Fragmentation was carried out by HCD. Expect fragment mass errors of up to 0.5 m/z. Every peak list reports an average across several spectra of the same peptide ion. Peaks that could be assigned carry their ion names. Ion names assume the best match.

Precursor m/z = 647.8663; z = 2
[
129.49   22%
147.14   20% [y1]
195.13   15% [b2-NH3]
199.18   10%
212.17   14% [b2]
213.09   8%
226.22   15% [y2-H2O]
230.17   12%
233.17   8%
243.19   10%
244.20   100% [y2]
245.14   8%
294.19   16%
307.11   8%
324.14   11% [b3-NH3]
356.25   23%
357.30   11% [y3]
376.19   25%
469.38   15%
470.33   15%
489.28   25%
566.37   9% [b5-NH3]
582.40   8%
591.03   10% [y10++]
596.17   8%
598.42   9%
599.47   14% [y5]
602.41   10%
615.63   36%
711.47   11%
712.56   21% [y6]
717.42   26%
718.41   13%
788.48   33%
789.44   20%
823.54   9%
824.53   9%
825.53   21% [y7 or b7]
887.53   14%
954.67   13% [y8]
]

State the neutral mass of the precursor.
That works out to 1293.718 Da: (m/z − 1.00728) × 2.

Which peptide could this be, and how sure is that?
NPEELLELIPK
Probability correct: 99%

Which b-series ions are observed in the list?
b2.

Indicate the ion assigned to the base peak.
At m/z 244.20 the ion is y2, which denotes the last 2 residues (PK), charge 1+.

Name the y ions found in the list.
y1, y2, y3, y5, y6, y8 and y10.

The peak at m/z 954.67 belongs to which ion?
At m/z 954.67: y8, corresponding to the last 8 residues (ELLELIPK), charge 1+.